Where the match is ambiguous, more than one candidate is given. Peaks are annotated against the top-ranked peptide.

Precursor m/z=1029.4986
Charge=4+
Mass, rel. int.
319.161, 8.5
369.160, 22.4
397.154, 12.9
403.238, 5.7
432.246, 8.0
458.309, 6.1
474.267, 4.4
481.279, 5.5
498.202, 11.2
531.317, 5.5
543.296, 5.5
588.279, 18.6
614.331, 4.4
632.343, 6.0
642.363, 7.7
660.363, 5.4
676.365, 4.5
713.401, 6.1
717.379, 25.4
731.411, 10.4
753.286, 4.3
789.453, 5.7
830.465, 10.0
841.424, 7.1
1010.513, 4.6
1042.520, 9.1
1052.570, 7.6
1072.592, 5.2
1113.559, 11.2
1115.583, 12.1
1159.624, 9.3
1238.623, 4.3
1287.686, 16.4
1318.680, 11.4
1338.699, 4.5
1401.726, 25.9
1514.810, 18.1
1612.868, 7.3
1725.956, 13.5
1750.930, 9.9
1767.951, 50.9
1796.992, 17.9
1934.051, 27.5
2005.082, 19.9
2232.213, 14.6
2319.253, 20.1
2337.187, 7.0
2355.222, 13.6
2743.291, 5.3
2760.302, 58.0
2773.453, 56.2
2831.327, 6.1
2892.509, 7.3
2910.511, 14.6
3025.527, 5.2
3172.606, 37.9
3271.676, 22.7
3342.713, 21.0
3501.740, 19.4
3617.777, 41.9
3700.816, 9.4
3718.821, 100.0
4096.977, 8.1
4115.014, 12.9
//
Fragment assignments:
- 3718.821: y35
- 2773.453: y27
- 3617.777: y34
- 3172.606: y30
- 1934.051: y18
- 3271.676: y31
- 369.160: a4
- 3342.713: y32
- 2319.253: y23
- 2005.082: y19
- 1796.992: y17
- 2910.511: y28
- 2232.213: y22
- 1725.956: y16
- 397.154: b4
- 1115.583: y10
- 498.202: b5
- 3700.816: y35-H2O
- 2892.509: y28-H2O
- 1612.868: y15
- 458.309: y4
- 3025.527: y29
- 1338.699: y26^2
Candidate: C[+39.9949]PGVTDC[+57.0215]AVFDHPDELSGAVAHALVVLADEAADRDAVIR
Match confidence: 0.70
Observed mass: 4113.965 Da

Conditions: organism=Streptomyces rimosus subsp. rimosus. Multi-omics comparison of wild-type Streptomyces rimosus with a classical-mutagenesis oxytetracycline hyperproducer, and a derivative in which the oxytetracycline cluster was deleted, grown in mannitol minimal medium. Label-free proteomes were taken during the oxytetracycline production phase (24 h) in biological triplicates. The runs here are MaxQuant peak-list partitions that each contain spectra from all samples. Conditions of this sample: material: cells. Proteolysis was carried out with trypsin. Analysis was carried out on Q Exactive HF. The peak lists were processed by MaxQuant, which moves fragments of known charge to their 1+ m/z.